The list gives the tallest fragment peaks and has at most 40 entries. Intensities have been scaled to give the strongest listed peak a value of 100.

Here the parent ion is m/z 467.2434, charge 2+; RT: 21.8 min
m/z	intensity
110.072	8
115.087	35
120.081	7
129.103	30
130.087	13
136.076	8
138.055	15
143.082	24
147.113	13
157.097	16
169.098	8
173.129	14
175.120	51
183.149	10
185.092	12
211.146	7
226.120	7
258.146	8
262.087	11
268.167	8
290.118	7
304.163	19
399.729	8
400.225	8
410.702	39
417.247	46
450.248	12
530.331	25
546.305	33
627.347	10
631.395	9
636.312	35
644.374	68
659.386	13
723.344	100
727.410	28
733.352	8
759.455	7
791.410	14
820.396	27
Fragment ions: a2 115.087; b2 143.082; y1 175.120; b3-CH4SO 226.120; b3 290.118; y2 304.163; y3 417.247; y4 530.331; y5-NH3 627.347; y5 644.374; y6-CH4SO 727.410; y6 791.410
Hits:
1. AAM[Oxidation]NLLER - 99%
PTMs: oxidation on M3; Elemental formula: C38H68N12O13S; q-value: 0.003; Observed mass: 932.472 Da; Order not fixed by the main ion series: none

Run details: For digestion, trypsin was used. Tandem mass spectra were obtained by HCD.